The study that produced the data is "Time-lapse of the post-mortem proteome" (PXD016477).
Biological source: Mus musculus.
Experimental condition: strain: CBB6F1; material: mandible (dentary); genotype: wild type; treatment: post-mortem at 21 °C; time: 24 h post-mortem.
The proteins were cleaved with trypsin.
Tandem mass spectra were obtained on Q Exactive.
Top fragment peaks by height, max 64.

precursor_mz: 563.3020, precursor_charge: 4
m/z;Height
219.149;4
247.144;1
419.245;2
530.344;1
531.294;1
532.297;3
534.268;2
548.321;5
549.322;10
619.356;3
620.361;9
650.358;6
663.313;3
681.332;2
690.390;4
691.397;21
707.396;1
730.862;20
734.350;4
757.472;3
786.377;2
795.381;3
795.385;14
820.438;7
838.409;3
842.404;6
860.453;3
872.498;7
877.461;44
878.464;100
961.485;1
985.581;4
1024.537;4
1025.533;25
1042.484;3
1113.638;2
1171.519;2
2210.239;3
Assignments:
y4: 530.344
y9-H2O++: 548.321
y11++: 650.358
y6: 757.472
b15-H2O++: 795.381
b8: 838.409
y7: 872.498
y8: 985.581
y9: 1113.638
First choice: KHADSVAELGEQIDNLQRVK
How sure: 0.90
Monoisotopic mass: 2249.1764 Da
Mass error: +1.1 ppm
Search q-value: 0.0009
Neutral mass: 2249.179 Da
Residues the ladder does not order: K1-E8, G10-E11, N15-L16, Q17-K20